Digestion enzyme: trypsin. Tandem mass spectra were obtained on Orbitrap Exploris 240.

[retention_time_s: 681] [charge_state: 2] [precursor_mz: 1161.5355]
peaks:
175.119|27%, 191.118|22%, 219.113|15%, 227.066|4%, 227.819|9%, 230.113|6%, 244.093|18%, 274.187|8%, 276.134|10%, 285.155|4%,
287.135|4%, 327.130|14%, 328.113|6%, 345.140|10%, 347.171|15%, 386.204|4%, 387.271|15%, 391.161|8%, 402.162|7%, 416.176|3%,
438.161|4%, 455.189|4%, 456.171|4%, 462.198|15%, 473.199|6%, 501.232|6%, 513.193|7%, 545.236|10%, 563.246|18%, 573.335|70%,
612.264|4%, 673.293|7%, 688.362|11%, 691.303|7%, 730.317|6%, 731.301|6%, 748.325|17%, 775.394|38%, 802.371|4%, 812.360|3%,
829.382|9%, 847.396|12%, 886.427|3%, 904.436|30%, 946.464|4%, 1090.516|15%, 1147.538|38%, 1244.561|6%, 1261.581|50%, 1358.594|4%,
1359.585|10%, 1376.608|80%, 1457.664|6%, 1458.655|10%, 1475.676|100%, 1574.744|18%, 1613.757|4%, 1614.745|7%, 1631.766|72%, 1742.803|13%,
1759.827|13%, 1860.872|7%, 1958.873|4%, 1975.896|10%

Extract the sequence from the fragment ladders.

The precursor at m/z 1161.5355, charge 2+, has a neutral mass of 2321.056 Da.

y ladder, read from the C-terminal end, beginning with water plus a proton (19.018):
y1 175.119: +156.101 = R
y2 274.187: +99.068 = V
y3 387.271: +113.084 = L/I
y(n) 573.335: +186.064 = maybe W, or A + D, or E + G; order not shown
y(n) 688.362: +115.027 = D
y(n) 775.394: +87.032 = S
y(n) 904.436: +129.042 = E
y(n) 1090.516: +186.080 = W
y(n) 1147.538: +57.022 = G
y(n) 1261.581: +114.043 = N
y(n) 1376.608: +115.027 = D
y(n) 1475.676: +99.068 = V
y(n) 1574.744: +99.068 = V
y(n) 1631.766: +57.022 = G
y(n) 1759.827: +128.061 = Q
y(n) 1860.872: +101.045 = T
y(n) 1975.896: +115.024 = D
Subtracting the last y ion from MH+: 346.17 = unidentified residues

Reading the b ions from the N-terminus, with a proton (1.007) as the start:
b2 219.113: +218.106 = maybe A + F; order not shown
b3 347.171: +128.058 = Q
b4 462.198: +115.027 = D
b5 563.246: +101.048 = T
b6 691.303: +128.057 = Q
b7 748.325: +57.022 = G
b8 847.396: +99.071 = V
b9 946.464: +99.068 = V

These singly charged ions give only part of the sequence: <gap 218.106>QDTQGVVDNGWESD<gap 186.064>LVR. Leu and Ile weigh the same, so both are written L.

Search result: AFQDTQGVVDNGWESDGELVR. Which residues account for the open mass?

The gap of 218.106 is AF, calculated 218.106.
The gap of 186.064 is GE, calculated 186.064.
Whole peptide: calculated 2321.056 Da, measured 2321.056.

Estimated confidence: 0.99
Peak assignments: 1475.68 (y13+) | 1376.61 (y12+) | 1631.77 (y15+) | 573.34 (y5+) | 1261.58 (y11+) | 775.39 (y7+) | 1147.54 (y10+) | 904.44 (y8+) | 175.12 (y1+) | 191.12 (a2+) | 563.25 (b5+) | 244.09 (internal QD) | 1574.74 (y14+) | 748.33 (b7+) | 347.17 (b3+) | 219.11 (b2+) | 462.20 (b4+) | 387.27 (y3+) | 1090.52 (y9+) | 327.13 (internal QDT-H2O) | 1759.83 (y16+) | 1742.80 (y16-NH3+) | 847.40 (b8+) | 688.36 (y6+) | 345.14 (internal QDT) | 1359.59 (y12-NH3+) | 1975.90 (y18+) | 1458.66 (y13-NH3+) | 276.13 (internal FQ) | 545.24 (b5-H2O+) | 829.38 (b8-H2O+) | 391.16 (internal FQD) | 274.19 (y2+) | 1614.75 (y15-NH3+) | 402.16 (internal DTQG) | 691.30 (b6+) | 1860.87 (y17+) | 673.29 (b6-H2O+) | 473.20 (internal QDTQ) | 230.11 (internal TQ) | 730.32 (b7-H2O+) | 1244.56 (y11-NH3+) | 731.30 (b7-NH3+) | 1457.66 (y13-H2O+) | 1358.59 (y12-H2O+) | 285.16 (internal QGV) | 946.46 (b9+) | 1613.76 (y15-H2O+) | 386.20 (internal TQGV) | 287.14 (internal TQG) | 1958.87 (y18-NH3+) | 886.43 (y8-H2O+)